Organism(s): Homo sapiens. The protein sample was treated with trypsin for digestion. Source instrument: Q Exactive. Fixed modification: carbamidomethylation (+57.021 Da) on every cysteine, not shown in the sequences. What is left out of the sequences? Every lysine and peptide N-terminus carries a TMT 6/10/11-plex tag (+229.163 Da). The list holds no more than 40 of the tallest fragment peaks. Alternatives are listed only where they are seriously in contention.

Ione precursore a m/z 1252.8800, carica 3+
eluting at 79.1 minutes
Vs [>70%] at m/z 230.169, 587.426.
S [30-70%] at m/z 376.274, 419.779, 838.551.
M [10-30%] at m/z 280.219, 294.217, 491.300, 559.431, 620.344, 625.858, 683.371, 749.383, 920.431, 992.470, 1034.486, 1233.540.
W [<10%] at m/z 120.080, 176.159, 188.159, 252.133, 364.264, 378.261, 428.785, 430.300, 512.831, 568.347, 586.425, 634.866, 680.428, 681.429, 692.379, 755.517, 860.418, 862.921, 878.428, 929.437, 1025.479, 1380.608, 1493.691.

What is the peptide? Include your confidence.
KPAT[Phospho]PAEDDEDDDIDLFGS[Phospho]DNEEEDK (confidence 0.99)

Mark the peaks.
y1+ at 376.274 | y2+ at 491.300 | y3+ at 620.344 | y4+ at 749.383 | y5+ at 878.428 | y6+ at 992.470 | b1+ at 587.426 | b1++ at 294.217 | b3+ at 755.517 | b3++ at 378.261 | y5-H2O+ at 860.418 | y9-H3PO4+ at 1233.540 | y10-H3PO4+ at 1380.608 | y11-H3PO4+ at 1493.691 | b4-H3PO4+ at 838.551 | b4-H3PO4++ at 419.779 | b7-H3PO4++ at 568.347 | b8-H3PO4++ at 625.858 | b9-H3PO4++ at 683.371 | b12-H3PO4++ at 862.921 | b13-H3PO4++ at 920.431 | b15-H3PO4++ at 1034.486 | a1+ at 559.431 | imm(F) at 120.080 | tag ion at 230.169

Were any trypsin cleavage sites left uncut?
The peptide contains none.

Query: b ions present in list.
b1 and b3.